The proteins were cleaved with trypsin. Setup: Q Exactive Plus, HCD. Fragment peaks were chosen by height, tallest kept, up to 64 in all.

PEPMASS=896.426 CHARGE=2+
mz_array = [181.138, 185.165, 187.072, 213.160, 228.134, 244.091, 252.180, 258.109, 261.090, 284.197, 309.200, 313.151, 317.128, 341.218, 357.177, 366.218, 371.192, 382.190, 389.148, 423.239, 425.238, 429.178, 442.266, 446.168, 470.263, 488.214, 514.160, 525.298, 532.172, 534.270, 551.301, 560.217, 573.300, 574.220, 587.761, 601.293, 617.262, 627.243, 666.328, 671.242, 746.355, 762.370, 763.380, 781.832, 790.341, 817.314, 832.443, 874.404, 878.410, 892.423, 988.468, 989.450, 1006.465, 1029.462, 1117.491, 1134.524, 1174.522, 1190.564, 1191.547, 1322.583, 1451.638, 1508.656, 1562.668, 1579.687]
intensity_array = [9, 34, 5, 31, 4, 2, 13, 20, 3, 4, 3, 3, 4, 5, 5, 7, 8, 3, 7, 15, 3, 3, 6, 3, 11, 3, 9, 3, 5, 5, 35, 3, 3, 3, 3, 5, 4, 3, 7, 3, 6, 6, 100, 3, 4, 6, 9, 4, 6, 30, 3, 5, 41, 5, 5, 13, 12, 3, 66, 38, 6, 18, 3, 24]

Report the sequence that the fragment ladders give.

From precursor m/z 896.426 and charge 2+, the neutral mass comes to 1790.837 Da.

From the C-terminus, the y series, with water plus one proton (19.018) as its origin:
y1 181.138: +162.120 = R(+6.02)
y2 309.200: +128.062 = Q
y3 366.218: +57.018 = G
y4 423.239: +57.021 = G
y5 551.301: +128.062 = Q
y6 666.328: +115.027 = D
y7 763.380: +97.052 = P
y8 892.423: +129.043 = E
y9 1006.465: +114.042 = N
y10 1134.524: +128.059 = Q
y11 1191.547: +57.023 = G
y12 1322.583: +131.036 = M
y13 1451.638: +129.055 = E
y14 1508.656: +57.018 = G
y15 1579.687: +71.031 = A
Whole peptide (MH+) minus the last y ion: 212.16 = a gap, perhaps L/I + V

With a proton (1.007) as the starting point, the b ladder from the N-terminus reads:
b2 213.160: +212.153 = a gap, perhaps L/I + V
b3 284.197: +71.037 = A
b4 341.218: +57.021 = G
b5 470.263: +129.045 = E
b6 601.293: +131.030 = M
b 1029.462: +428.169 = residues left unassigned

Combined: [212.153 Da]AGEMGQNEPDQGGQR[Label:13C(6)]. These steps give only the mass of each gap.

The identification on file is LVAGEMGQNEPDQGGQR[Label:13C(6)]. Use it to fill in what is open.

Gap 212.153 -> LV (212.152)
Calculated mass 1790.831 Da; observed 1790.837 Da.

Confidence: secure, 99%
Labelled peaks:
181.138  y1
309.200  y2
366.218  y3
423.239  y4
551.301  y5
666.328  y6
763.380  y7
892.423  y8
1006.465  y9
1134.524  y10
1191.547  y11
1322.583  y12
1451.638  y13
1508.656  y14
1579.687  y15
790.341  y15(2+)
213.160  b2
284.197  b3
341.218  b4
470.263  b5
601.293  b6
1029.462  b10
534.270  y5-17
746.355  y7-17
874.404  y8-18
988.468  y9-18
989.450  y9-17
1117.491  y10-17
1174.522  y11-17
587.761  y11-17(2+)
1562.668  y15-17
781.832  y15-17(2+)
185.165  a2
442.266  a5
187.072  GE internal
228.134  VAG internal
244.091  NE internal
258.109  AGE internal
261.090  EM internal
317.128  MGQ internal
357.177  VAGE internal
389.148  AGEM internal
446.168  EMGQ internal